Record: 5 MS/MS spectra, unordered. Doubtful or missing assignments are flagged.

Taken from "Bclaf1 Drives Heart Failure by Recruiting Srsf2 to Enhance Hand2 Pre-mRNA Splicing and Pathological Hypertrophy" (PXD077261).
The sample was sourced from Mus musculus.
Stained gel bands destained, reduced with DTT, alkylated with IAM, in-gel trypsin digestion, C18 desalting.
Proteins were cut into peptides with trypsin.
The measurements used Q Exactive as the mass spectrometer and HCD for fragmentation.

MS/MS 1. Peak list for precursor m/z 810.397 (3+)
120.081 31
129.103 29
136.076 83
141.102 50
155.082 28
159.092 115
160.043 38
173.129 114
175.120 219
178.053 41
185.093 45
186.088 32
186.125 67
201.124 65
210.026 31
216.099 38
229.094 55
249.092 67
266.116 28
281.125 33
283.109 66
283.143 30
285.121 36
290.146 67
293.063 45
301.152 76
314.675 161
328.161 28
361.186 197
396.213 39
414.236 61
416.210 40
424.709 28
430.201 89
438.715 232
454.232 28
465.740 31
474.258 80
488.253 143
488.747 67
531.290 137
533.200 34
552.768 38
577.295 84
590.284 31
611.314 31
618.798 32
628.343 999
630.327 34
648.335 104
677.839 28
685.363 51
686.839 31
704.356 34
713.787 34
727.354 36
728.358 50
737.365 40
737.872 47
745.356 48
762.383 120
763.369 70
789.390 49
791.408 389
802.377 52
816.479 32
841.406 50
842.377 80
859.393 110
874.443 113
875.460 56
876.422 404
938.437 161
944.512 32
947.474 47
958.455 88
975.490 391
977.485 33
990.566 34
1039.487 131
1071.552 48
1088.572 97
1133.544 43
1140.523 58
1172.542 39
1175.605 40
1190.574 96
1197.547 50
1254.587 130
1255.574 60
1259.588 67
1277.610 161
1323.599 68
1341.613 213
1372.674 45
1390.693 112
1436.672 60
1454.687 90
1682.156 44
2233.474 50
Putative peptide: [Carbamidomethyl]-KDLYANNVLSGGTTM[Oxidation]YPGIADR
Estimated confidence: 85%
Other contenders: anything else (15%)
Labelled peaks: 136.076 is imm Y, 155.082 is PG internal, 173.129 is LS-CO internal, 175.120 is y1, 186.088 is AN internal, 186.125 is b1, 201.124 is LS internal, 216.099 is GGT internal, 229.094 is NN internal, 249.092 is TM[Oxidation] internal, 283.143 is b2-H2O, 290.146 is y2, 301.152 is b2, 314.675 is y6++, 328.161 is NNV internal, 361.186 is y3, 396.213 is y7++, 414.236 is b3, 430.201 is b7-NH3++, 438.715 is b7++, 454.232 is PGIAD internal, 474.258 is y4, 488.253 is b8++, 531.290 is y5, 577.295 is b4, 590.284 is y11-H2O++, 611.314 is y6-NH3, 618.798 is y12-H2O++, 628.343 is y6, 630.327 is b5-H2O, 648.335 is b5, 686.839 is b13-H2O++, 737.365 is b14-H2O++, 737.872 is b14-NH3++, 745.356 is b6-NH3, 762.383 is b6, 791.408 is y7, 859.393 is b7-NH3, 874.443 is y8-CH4SO, 876.422 is b7, 938.437 is y8, 958.455 is b8-NH3, 975.490 is b8, 1039.487 is y9, 1071.552 is b9-NH3, 1088.572 is b9, 1140.523 is y10, 1175.605 is b10, 1190.574 is y12-CH4SO, 1197.547 is y11, 1254.587 is y12, 1277.610 is y13-CH4SO, 1323.599 is y13-H2O, 1341.613 is y13, 1372.674 is b13-H2O, 1390.693 is b13, 1436.672 is y14-H2O, 1454.687 is y14

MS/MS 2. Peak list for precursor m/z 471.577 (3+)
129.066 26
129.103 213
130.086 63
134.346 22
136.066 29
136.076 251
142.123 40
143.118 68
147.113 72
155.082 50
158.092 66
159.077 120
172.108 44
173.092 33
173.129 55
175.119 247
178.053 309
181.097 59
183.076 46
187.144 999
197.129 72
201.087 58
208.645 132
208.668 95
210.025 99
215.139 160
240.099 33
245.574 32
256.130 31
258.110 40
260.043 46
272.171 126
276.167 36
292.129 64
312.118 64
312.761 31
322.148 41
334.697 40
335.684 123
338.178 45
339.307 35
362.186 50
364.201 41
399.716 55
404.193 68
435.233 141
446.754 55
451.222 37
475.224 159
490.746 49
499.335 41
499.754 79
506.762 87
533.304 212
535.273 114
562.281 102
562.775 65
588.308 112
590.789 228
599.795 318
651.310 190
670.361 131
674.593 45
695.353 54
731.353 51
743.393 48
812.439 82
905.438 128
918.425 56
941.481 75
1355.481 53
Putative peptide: TIEAE[Carbamidomethyl]AAHGTVTR
Estimated confidence: 35%
Other contenders: TIE[Carbamidomethyl]AEAAHGTVTR (30%); anything else (35%)
Localization is not certain.
Labelled peaks (best match): 158.092 is y1-NH3, 159.077 is GT internal, 173.092 is EA-CO internal, 175.119 is y1, 183.076 is EA-H2O internal, 187.144 is a2, 197.129 is b2-H2O, 201.087 is EA internal, 215.139 is b2, 240.099 is AE[Carbamidomethyl]-H2O internal, 258.110 is AE[Carbamidomethyl] internal, 276.167 is y2, 335.684 is y6++, 490.746 is y9-H2O++, 499.754 is y9++, 533.304 is y5, 535.273 is y10++, 590.789 is y11-H2O++, 599.795 is y11++, 670.361 is y6, 812.439 is y8

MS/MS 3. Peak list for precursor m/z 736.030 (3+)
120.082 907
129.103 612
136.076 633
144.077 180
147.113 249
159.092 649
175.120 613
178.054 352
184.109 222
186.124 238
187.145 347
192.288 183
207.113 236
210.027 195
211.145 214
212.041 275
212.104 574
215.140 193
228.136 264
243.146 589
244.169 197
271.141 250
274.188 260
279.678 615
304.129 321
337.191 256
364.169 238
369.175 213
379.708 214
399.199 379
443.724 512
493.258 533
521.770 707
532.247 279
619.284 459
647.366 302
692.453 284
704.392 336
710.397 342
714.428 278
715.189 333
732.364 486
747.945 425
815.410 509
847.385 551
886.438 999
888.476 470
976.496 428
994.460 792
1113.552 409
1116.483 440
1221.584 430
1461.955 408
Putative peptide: RGTGGVDTAAVGAVFDISNAD[Carbamidomethyl]R
Estimated confidence: 70%
Other contenders: anything else (30%)
Labelled peaks: 120.082 is imm F, 175.120 is y1, 228.136 is AVG internal, 364.169 is b8-NH3++, 399.199 is b9-H2O++, 443.724 is b10++, 493.258 is b11++, 521.770 is b12++, 532.247 is y4, 619.284 is y5, 732.364 is y6, 815.410 is b9, 847.385 is y7, 886.438 is b10, 994.460 is y8, 1113.552 is b13, 1221.584 is y11

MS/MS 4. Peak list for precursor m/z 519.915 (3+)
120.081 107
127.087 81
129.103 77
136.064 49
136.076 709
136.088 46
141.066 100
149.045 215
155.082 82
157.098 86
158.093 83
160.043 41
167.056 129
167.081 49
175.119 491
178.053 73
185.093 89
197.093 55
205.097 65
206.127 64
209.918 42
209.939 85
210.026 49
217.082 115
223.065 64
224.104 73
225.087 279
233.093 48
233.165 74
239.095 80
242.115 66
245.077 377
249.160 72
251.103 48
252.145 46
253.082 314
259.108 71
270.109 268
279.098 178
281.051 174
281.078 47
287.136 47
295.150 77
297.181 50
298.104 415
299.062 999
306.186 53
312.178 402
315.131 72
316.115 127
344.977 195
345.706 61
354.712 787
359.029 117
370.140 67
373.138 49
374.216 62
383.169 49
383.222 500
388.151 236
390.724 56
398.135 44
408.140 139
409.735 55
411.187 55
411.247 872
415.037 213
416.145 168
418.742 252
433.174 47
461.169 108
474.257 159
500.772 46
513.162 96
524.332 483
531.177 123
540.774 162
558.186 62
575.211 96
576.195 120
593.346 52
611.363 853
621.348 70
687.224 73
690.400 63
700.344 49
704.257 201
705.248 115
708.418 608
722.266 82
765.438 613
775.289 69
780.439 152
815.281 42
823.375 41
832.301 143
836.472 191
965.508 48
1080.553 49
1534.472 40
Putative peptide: QE[Carbamidomethyl]YDEAGPSIVHR
Estimated confidence: 50%
Other contenders: [Carbamidomethyl]-QEYDEAGPSIVHR (25%); anything else (25%)
Localization is not certain.
Labelled peaks (best match): 127.087 is GP-CO internal, 136.076 is imm Y, 155.082 is GP internal, 157.098 is PS-CO internal, 158.093 is y1-NH3, 167.081 is PS-H2O internal, 175.119 is y1, 185.093 is PS internal, 206.127 is y3++, 217.082 is DE-CO internal, 224.104 is GPS-H2O internal, 242.115 is GPS internal, 245.077 is DE internal, 251.103 is YD-CO internal, 279.098 is YD internal, 287.136 is a2, 295.150 is y2-NH3, 297.181 is y5-H2O++, 298.104 is b2-NH3, 306.186 is y5++, 312.178 is y2, 315.131 is b2, 316.115 is DEA internal, 345.706 is y6-H2O++, 354.712 is y6++, 373.138 is DEAG internal, 374.216 is y7-H2O++, 383.222 is y7++, 408.140 is YDE internal, 409.735 is y8-H2O++, 411.247 is y3, 418.742 is y8++, 461.169 is b3-NH3, 474.257 is y9-H2O++, 524.332 is y4, 540.774 is y10++, 575.211 is b4-H2O, 576.195 is b4-NH3, 611.363 is y5, 690.400 is y6-H2O, 704.257 is b5-H2O, 708.418 is y6, 722.266 is b5, 765.438 is y7, 775.289 is b6-H2O, 836.472 is y8, 1080.553 is y10

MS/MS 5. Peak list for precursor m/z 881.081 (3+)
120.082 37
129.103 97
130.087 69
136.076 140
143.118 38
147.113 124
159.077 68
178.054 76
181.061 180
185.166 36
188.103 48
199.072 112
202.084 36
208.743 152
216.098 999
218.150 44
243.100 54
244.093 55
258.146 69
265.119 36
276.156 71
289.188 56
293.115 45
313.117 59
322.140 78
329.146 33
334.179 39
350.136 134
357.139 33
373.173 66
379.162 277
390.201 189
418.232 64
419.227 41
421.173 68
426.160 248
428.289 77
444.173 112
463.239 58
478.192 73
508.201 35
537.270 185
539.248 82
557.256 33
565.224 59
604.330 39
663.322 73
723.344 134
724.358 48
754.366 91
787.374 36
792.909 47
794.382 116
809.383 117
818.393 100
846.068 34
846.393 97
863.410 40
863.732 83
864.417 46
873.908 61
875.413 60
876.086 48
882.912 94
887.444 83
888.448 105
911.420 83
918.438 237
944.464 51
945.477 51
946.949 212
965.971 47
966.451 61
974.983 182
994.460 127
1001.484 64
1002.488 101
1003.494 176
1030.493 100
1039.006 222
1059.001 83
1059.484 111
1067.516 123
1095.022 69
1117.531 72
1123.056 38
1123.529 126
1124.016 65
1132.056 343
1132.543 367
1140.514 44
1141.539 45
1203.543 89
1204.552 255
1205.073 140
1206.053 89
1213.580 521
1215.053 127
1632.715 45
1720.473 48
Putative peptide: SQYE[Carbamidomethyl]QLAEQNRKDAEAWFNEK
Estimated confidence: 60%
Other contenders: SQYEQLAE[Carbamidomethyl]QNRKDAEAWFNEK (10%); anything else (30%)
Localization is not certain.
Labelled peaks (best match): 120.082 is imm F, 129.103 is y1-H2O, 130.087 is y1-NH3, 136.076 is imm Y, 147.113 is y1, 188.103 is a2, 199.072 is b2-NH3, 216.098 is b2, 244.093 is NE internal, 258.146 is y2-H2O, 276.156 is y2, 322.140 is YE[Carbamidomethyl]-CO internal, 329.146 is AEQ internal, 350.136 is YE[Carbamidomethyl] internal, 373.173 is y3-NH3, 379.162 is b3, 390.201 is y3, 478.192 is QYE[Carbamidomethyl] internal, 537.270 is y4, 565.224 is b4, 723.344 is y5, 754.366 is y12++, 794.382 is y6, 809.383 is y13-H2O++, 818.393 is y13++, 873.908 is y14-H2O++, 875.413 is p-NH3+++, 882.912 is y14++, 918.438 is y15++, 965.971 is y16-H2O++, 966.451 is y16-NH3++, 974.983 is y16++, 994.460 is y8, 1030.493 is y17-NH3++, 1039.006 is y17++, 1117.531 is b18-H2O++, 1123.056 is y18-H2O++, 1123.529 is y18-NH3++, 1132.056 is y18++, 1204.552 is y19-H2O++, 1205.073 is y19-NH3++, 1213.580 is y19++